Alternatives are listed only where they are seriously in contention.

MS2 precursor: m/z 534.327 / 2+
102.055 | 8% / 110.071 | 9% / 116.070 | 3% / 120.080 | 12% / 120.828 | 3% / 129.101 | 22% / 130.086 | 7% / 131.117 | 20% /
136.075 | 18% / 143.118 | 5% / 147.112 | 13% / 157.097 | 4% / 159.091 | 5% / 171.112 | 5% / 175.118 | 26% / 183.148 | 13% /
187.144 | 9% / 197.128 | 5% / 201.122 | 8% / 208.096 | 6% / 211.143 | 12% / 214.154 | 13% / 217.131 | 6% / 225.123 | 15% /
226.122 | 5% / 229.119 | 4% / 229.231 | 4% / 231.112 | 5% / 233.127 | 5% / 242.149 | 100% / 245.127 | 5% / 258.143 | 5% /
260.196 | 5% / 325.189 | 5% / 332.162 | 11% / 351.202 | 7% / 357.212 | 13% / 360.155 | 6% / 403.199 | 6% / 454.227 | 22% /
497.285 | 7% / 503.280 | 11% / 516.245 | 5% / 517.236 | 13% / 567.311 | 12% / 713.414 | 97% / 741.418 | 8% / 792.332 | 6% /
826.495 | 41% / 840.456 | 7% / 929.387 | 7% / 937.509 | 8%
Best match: LQIPLNEIK, almost certain, 99%
Bonds covered: 5 of 8
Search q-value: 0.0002
Source protein: Membrane-anchored lipid-binding protein LAM6 (LAM6, Q08001)
Order taken from the database: L1-Q2, P4-L5, N6-E7
Ions assigned: 242.149 (b2), 713.414 (y6), 826.495 (y7), 129.101 (y1-H2O), 454.227 (internal-PLNE), 225.123 (b2-NH3), 357.212 (y6²⁺), 183.148 (internal-IP-CO), 214.154 (a2), 147.112 (y1), 567.311 (internal-PLNEI), 211.143 (internal-IP), 503.280 (y4), 102.055 (immonium E), 130.086 (y1-NH3), 260.196 (y2)

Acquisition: Species: Saccharomyces cerevisiae. The study asks when and how the nonsense-mediated mRNA decay factors Upf1, Upf2 and Upf3 associate with ribosomes in yeast. FLAG-tagged wild-type and mutant Upf proteins were immunopurified with their bound ribosomes, and the input and immunopurified ribosome fractions were analysed by mass spectrometry. Biological triplicates of each strain were measured in technical triplicate. RNase I-digested lysates; anti-FLAG immunopurification of ribosomes; sucrose cushion pelleting; short SDS-PAGE, in-gel trypsin digestion; nanoLC C18 reversed-phase, 60 min gradient; data-dependent HCD MS/MS on Orbitrap Fusion Lumos or Q Exactive. Recorded for this sample: method: Orbitrap Fusion Lumos, C-terminal FLAG tag dataset. The peptides come from proteins digested with trypsin.